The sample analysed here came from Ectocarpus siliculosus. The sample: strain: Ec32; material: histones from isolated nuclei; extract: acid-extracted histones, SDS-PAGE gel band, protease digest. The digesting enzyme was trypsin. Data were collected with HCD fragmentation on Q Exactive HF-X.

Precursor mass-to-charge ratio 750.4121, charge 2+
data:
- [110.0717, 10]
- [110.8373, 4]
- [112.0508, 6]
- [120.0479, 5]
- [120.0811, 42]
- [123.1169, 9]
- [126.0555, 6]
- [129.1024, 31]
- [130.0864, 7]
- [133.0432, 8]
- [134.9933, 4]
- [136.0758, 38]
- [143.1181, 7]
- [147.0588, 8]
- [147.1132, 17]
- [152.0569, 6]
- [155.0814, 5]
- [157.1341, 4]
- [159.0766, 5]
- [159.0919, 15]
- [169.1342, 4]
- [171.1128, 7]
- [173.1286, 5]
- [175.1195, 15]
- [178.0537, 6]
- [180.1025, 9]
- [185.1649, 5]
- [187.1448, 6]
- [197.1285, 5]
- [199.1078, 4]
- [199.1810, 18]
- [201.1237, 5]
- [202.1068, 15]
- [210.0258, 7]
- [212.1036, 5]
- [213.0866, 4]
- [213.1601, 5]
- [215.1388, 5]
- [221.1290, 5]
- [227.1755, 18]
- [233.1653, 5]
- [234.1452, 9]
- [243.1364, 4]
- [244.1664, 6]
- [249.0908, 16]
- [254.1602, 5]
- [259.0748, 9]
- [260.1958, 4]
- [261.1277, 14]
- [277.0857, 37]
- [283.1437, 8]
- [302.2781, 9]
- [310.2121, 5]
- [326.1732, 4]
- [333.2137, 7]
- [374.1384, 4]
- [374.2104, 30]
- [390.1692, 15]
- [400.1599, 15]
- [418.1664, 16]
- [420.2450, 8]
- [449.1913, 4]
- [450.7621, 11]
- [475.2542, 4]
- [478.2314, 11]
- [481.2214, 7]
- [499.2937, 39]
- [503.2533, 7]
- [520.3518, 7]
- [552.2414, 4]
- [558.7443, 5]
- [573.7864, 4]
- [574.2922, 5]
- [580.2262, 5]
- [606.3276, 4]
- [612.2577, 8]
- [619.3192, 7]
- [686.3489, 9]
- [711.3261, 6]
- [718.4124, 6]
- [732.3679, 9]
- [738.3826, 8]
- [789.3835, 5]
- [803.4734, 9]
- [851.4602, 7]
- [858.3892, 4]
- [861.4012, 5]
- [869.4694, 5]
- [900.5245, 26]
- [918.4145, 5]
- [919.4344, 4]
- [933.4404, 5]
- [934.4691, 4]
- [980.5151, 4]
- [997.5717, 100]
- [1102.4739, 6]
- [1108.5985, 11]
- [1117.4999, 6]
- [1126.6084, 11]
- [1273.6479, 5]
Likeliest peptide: ILM[+15.9949]EPPPADLFIK (very strong)
PTMs: oxidation on M3; Elemental formula: C71H114N14O19S; Backbone bonds with an ion: 8 of 12; Stretches of unproven order: P7-D9, L10-F11
Assigned peaks: 120.08 = imm. F, 129.10 = y1-H2O, 130.09 = y1-NH3, 147.11 = y1, 199.18 = a2, 227.18 = b2, 260.20 = y2, 310.21 = b3-CH4SO, 374.14 = int M[+15.9949]EP, 374.21 = b3, 390.17 = int LM[+15.9949]E, 450.76 = y8^2+, 478.23 = int PPPAD, 499.29 = y9^2+, 503.25 = b4, 520.35 = y4, 718.41 = precursor-CH4SO^2+, 803.47 = y7, 900.52 = y8, 997.57 = y9, 1108.60 = y10-H2O, 1126.61 = y10, 1273.65 = y11